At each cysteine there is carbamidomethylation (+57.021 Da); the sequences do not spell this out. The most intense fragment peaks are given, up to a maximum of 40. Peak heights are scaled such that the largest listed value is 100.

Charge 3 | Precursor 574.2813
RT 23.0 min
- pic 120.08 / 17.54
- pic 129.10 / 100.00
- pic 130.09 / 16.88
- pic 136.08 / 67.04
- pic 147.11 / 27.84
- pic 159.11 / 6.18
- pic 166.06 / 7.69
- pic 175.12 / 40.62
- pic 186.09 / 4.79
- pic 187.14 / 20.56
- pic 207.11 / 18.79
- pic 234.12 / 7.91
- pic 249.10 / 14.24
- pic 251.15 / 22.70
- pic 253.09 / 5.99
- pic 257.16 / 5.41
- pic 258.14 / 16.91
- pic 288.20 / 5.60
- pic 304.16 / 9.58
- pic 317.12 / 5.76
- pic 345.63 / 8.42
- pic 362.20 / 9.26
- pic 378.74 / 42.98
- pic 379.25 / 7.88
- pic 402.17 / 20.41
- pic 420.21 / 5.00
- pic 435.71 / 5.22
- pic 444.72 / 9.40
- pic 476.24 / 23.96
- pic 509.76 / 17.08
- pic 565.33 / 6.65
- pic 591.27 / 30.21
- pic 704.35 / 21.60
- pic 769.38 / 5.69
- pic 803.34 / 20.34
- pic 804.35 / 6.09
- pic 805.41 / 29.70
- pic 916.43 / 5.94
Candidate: IHQHDDGLTLDNSQK (0.99)
Mods: none
Mass error: +2.6 ppm
Explained intensity: 50%
Bonds covered: 8 of 14
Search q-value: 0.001
Organism: Dreissena polymorpha
Residues whose order the peaks leave open: I1-H2, Q3-G7, S13-Q14
Ion assignments:
y1-H2O: 129.10
y5: 591.27
y7: 805.41
y1: 147.11
y4: 476.24
b2: 251.15
y6: 704.35
b7++: 402.17
b7: 803.34
y2-NH3: 258.14
y1-NH3: 130.09
y3: 362.20
b8: 916.43
y2-H2O: 257.16

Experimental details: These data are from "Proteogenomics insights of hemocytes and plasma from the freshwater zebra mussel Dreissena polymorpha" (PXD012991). The analysed material came from Dreissena polymorpha. The digest was prepared with trypsin. The instrument was Q Exactive.